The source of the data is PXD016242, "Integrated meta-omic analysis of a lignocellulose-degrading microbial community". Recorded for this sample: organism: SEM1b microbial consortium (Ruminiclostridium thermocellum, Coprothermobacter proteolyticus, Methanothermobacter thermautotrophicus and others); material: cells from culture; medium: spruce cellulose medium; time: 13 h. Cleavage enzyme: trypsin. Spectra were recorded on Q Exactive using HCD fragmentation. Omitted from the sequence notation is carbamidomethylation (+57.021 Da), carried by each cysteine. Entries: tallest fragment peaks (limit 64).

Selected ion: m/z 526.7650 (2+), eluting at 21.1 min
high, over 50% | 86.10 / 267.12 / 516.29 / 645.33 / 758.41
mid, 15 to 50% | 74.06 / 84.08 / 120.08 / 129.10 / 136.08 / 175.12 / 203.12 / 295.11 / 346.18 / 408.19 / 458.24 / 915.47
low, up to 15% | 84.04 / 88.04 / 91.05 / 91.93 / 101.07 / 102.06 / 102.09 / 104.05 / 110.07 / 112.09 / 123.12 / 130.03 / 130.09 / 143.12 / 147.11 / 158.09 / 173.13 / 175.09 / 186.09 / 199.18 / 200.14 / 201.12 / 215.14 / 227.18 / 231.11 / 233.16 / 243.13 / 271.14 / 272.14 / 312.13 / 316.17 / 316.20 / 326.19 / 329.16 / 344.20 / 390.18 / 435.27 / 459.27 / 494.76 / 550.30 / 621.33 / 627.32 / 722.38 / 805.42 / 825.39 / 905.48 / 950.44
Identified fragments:
- 84.04: Imm-E-H2O
- 86.10: Imm-L/I
- 102.06: Imm-E
- 104.05: Imm-M
- 112.09: Imm-R-NH3
- 120.08: Imm-F
- 158.09: y1-NH3
- 175.12: y1
- 215.14: internal LE-CO
- 231.11: b2-CH4SO
- 243.13: internal LE
- 267.12: a2
- 272.14: y2-NH3
- 295.11: b2
- 329.16: y3-NH3
- 344.20: b3-CH4SO
- 346.18: y3
- 390.18: b3-H2O
- 408.19: b3
- 459.27: y4
- 494.76: p-CH4SO 2+
- 516.29: y5
- 627.32: y6-H2O
- 645.33: y6
- 758.41: y7
- 905.48: y8
Candidate peptides:
  M[Oxidation]FLEGIGNR, probability 99%
Modifications: oxidation on M1 | Calculated mass: 1051.5121 Da | Error: +3.2 ppm | Explained intensity: 65% | Backbone bonds with an ion: 7 of 8 | Protein match: Large ribosomal subunit protein uL5 (rpl5, O26124) | Residues: 77-85 | Organism: Methanothermobacter thermautotrophicus | Measured neutral mass: 1051.515 Da